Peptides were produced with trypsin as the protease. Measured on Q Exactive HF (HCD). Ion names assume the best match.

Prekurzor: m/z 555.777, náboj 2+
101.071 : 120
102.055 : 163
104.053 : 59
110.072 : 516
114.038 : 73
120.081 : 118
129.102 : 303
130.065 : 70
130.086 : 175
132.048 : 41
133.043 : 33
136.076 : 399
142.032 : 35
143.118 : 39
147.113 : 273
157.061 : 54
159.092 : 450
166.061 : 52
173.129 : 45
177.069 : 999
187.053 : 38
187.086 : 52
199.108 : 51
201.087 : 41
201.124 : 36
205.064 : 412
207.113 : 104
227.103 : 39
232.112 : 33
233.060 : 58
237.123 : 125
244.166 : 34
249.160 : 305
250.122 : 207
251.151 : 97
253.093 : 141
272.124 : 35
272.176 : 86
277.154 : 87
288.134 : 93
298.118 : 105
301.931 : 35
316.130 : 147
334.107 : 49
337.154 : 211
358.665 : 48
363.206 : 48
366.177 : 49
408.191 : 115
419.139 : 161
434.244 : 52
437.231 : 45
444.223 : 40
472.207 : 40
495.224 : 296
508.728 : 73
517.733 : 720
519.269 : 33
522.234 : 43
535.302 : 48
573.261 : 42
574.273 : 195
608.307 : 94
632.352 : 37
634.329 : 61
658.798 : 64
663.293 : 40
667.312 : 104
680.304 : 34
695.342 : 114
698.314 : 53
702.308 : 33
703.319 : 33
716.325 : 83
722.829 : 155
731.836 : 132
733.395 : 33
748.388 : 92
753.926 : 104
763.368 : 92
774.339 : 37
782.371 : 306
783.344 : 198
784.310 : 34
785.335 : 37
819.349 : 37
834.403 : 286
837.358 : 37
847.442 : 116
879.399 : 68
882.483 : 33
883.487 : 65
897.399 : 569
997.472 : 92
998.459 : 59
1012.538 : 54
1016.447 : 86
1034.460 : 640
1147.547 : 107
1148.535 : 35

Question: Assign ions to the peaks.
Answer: {"imm(E)": 102.055, "y1-H2O": 129.102, "y1-NH3": 130.086, "imm(Y)": 136.076, "y1": 147.113, "y2-H2O": 232.112, "a2": 249.160, "y2": 250.122, "b2": 277.154, "y3": 363.206, "y4": 434.244, "y6": 634.329, "y7": 763.368, "y8": 834.403, "y9": 997.472}

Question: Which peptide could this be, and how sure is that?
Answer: LYAEAEALCK
Est. probability: 99%
Also possible: none found
Probably co-isolated: TCEWIHDSSLSASCK, charge 3, m/z 556.25; its peaks: b2 205.064, b3 334.107, y3 337.154, y4 408.191, y5 495.224, y6 608.307, y7 695.342, y8 782.371, y9 897.399, y10 1034.460, y11 1147.547